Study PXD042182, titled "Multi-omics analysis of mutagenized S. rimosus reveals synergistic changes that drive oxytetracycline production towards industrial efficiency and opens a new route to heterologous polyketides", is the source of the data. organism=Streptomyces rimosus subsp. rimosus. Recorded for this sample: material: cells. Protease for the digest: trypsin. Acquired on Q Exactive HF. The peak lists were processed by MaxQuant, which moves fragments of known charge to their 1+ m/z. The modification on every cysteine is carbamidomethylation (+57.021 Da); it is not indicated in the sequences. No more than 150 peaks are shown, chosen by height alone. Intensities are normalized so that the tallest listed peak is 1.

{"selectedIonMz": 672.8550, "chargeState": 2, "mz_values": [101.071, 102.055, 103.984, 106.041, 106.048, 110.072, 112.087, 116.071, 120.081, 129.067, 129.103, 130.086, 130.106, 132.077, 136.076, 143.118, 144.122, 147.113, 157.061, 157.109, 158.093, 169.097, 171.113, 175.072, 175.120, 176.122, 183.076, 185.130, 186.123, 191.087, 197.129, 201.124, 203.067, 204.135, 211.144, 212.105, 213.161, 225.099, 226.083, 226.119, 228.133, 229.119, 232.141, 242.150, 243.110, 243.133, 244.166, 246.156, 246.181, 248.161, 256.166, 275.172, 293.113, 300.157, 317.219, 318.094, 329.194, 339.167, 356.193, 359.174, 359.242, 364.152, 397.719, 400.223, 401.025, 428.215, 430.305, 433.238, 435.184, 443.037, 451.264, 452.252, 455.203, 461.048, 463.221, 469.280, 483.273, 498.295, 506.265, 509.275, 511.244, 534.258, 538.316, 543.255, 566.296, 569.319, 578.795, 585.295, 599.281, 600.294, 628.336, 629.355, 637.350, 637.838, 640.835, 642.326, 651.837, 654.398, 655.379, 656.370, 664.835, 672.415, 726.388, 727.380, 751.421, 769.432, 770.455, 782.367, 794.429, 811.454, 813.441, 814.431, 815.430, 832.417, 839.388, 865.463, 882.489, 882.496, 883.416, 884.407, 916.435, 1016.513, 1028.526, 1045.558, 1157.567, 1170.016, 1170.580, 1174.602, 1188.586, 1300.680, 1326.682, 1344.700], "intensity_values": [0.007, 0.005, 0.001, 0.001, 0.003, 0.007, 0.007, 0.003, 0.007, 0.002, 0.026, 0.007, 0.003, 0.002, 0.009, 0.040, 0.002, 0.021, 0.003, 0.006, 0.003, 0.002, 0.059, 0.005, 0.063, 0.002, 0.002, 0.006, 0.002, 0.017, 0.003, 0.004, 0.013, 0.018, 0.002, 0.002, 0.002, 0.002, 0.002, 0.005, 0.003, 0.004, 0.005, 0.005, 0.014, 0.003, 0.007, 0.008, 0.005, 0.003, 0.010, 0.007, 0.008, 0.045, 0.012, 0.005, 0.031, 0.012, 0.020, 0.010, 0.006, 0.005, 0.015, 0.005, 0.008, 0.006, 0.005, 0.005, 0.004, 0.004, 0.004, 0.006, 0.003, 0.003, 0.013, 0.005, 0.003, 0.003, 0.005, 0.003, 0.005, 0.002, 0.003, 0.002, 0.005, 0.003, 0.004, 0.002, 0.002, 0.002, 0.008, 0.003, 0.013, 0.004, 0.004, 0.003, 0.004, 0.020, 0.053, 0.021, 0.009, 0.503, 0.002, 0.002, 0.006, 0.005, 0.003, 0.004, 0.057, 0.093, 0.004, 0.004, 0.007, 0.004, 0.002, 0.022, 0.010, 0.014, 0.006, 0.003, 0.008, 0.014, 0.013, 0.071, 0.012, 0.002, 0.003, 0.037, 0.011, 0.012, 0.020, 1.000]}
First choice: AVEYAPQTRPGR
ID confidence: 99%
Alternatives: nothing close
Molecular formula: C58H93N19O18 | Monoisotopic mass: 1343.6946 Da | Matched intensity: 59% | Protein match: Glycerol-1-phosphate dehydrogenase (NAD(P)+) (egsA, A0ABY3YUK8) | Location: 315-326 | Taxon: Streptomyces rimosus | Precursor neutral mass: 1343.695 Da
Ions assigned: 101.071 = immonium Q, 102.055 = immonium E, 112.087 = immonium R-NH3, 136.076 = immonium Y, 143.118 = a2, 144.122 = a2 13C, 157.109 = y1-H2O, 158.093 = y1-NH3, 171.113 = b2, 175.120 = y1, 176.122 = y1 13C, 232.141 = y2, 300.157 = b3, 329.194 = y3, 364.152 = internal-EYA, 397.719 = y7-NH3 2+, 433.238 = y8-NH3 2+, 463.221 = b4, 506.265 = a5, 534.258 = b5, 569.319 = y5-NH3, 578.795 = y10-H2O 2+, 628.336 = y11-H2O 2+, 794.429 = y7-NH3, 811.454 = y7, 865.463 = y8-NH3, 882.496 = y8, 1016.513 = b9, 1028.526 = y9-NH3, 1045.558 = y9, 1157.567 = y10-NH3, 1174.602 = y10, 1344.700 = precursor